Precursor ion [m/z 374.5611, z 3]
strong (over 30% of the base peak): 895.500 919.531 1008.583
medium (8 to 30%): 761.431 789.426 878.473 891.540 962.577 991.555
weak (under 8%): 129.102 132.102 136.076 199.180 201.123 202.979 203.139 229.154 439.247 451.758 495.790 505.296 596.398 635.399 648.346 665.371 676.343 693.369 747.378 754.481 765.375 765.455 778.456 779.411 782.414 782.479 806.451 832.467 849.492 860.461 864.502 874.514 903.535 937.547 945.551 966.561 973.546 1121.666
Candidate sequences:
* ILGRRWHAL (very strong)
Elemental formula: C52H84N18O10; Calculated mass: 1120.6618 Da; Precursor error: -0.3 ppm; Backbone bonds with an ion: 6 of 8; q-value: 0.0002; Neutral mass: 1120.661 Da
Fragment matches:
- 132.102: y1
- 199.180: a2
- 203.139: y2
- 451.758: b7-NH3++
- 495.790: b8++
- 596.398: b5
- 754.481: a6
- 765.455: b6-NH3
- 782.479: b6
- 878.473: y7-NH3
- 891.540: a7
- 895.500: y7
- 919.531: b7
- 973.546: b8-NH3
- 991.555: y8-NH3
- 1008.583: y8
- 1121.666: precursor

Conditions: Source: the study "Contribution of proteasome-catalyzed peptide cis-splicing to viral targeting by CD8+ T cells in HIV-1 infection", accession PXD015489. The sample originates from Homo sapiens. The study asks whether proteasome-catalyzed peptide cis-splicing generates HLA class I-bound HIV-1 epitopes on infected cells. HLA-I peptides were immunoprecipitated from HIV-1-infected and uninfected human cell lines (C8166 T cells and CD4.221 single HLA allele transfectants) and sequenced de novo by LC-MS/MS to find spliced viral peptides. These are peptides measured without any protease digest. The instrument in this experiment was Orbitrap Fusion Lumos.